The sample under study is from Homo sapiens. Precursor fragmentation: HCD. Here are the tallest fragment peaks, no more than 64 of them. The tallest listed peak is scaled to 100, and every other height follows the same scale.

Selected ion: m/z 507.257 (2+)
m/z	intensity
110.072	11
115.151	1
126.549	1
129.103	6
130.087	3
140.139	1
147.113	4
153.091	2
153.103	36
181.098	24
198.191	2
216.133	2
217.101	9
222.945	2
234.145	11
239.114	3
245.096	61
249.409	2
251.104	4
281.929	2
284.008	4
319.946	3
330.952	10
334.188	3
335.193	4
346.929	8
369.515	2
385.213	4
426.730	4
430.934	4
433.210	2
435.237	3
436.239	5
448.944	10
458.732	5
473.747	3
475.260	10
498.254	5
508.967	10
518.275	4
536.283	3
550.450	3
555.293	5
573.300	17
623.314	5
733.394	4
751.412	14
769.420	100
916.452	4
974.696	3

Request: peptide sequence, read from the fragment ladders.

The precursor, m/z 507.257 with charge state 2+, has neutral mass 1012.499 Da.

Reading the y ions from the C-terminus, with water plus a proton (19.018) as the start:
y1 147.113: +128.095 = K
y2 234.145: +87.032 = S
y3 335.193: +101.048 = T
y4 436.239: +101.046 = T
y5 573.300: +137.061 = H
y7 769.420: +196.120 = a gap that could be P + V
y8 916.452: +147.032 = M(+15.99)
End of the y ladder to MH+: 97.05 = P

So far the sequence reads PM[Oxidation][196.120]HTTSK, with masses in place of the unread parts.

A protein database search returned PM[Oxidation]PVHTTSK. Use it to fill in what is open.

- PV: calculated 196.121, observed 196.120
Whole peptide: calculated 1012.501 Da, measured 1012.499.

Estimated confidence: 99%
Fragment assignments:
110.072 → imm(H)
129.103 → y(1)-18
130.087 → y(1)-17
147.113 → y(1)
181.098 → b(2)-64
216.133 → y(2)-18
217.101 → a(2)
234.145 → y(2)
239.114 → internal HT
245.096 → b(2)
334.188 → internal PVH
335.193 → y(3)
385.213 → y(7)^2
426.730 → y(8)-64^2
435.237 → internal PVHT
436.239 → y(4)
458.732 → y(8)^2
475.260 → precursor-64^2
498.254 → precursor-18^2
536.283 → internal PVHTT
555.293 → y(5)-18
573.300 → y(5)
623.314 → internal PVHTTS
751.412 → y(7)-18
769.420 → y(7)
916.452 → y(8)